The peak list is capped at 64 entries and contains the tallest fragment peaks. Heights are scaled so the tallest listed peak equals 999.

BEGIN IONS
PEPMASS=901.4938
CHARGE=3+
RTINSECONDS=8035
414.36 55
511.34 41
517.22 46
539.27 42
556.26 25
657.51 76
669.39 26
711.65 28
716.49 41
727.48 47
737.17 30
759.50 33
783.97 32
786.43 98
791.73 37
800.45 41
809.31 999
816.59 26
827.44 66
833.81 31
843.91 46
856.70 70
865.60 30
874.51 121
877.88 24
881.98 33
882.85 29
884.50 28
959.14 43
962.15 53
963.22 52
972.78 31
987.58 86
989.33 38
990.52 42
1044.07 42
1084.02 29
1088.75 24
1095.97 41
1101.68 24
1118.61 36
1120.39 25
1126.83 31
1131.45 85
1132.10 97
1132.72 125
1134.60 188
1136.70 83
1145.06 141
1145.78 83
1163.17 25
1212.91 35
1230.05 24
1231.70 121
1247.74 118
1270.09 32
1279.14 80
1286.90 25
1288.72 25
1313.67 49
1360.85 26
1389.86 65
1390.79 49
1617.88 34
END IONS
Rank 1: [+57.0215]-VKDYVDIVEIGTPIIYNEGLPAVK
Certainty: low
Precursor neutral mass: 2701.460 Da
Assignments: 657.51 = y(12)^2+; 759.50 = b(6)-18; 800.45 = b(14)^2+; 809.31 = y(8)-18; 827.44 = y(8); 990.52 = y(9); 1088.75 = b(19)^2+; 1101.68 = b(9)-17; 1118.61 = b(9); 1145.06 = b(20)^2+; 1231.70 = b(10); 1288.72 = b(11); 1313.67 = y(12); 1389.86 = b(12); 1390.79 = b(12) isotope

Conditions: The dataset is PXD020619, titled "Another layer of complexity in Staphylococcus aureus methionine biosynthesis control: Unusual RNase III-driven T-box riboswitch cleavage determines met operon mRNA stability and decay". Sample from Staphylococcus aureus subsp. aureus str. Newman. Protease: trypsin. Fragmented by CID. Expect fragment mass errors of up to 0.5 m/z.